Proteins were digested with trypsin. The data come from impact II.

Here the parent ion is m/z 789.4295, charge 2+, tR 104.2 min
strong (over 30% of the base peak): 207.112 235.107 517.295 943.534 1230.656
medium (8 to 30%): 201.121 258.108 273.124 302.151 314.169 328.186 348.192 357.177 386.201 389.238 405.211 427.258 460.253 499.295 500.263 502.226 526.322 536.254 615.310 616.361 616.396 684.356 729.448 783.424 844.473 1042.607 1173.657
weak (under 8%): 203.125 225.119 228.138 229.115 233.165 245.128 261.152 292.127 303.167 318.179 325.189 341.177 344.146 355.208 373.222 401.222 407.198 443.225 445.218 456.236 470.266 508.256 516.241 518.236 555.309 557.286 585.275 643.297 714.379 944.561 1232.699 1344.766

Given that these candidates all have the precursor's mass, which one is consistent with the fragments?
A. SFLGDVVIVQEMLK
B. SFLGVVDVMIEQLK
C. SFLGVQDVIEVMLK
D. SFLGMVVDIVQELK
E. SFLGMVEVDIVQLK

D (SFLGMVVDIVQELK). Matching the b and y ions to the spectrum gives 5 for A, 6 for B, 5 for C, 13 for D and 8 for E.

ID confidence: 99%
Marked peaks:
- internal-DI-CO, 201.121
- a(2)+, 207.112
- internal-DI, 229.115
- b(2)+, 235.107
- internal-QE, 258.108
- internal-LGM, 302.151
- internal-VVD, 314.169
- internal-FLG, 318.179
- internal-VDI, 328.186
- b(3)+, 348.192
- internal-VQE, 357.177
- y(3)+, 389.238
- internal-LGMV, 401.222
- b(4)+, 405.211
- y(4)-NH3+, 500.263
- a(5)+, 508.256
- y(4)+, 517.295
- b(5)-H2O+, 518.236
- b(5)+, 536.254
- y(5)+, 616.361
- y(6)+, 729.448
- y(7)+, 844.473
- y(8)+, 943.534
- y(9)+, 1042.607
- y(10)+, 1173.657
- y(11)+, 1230.656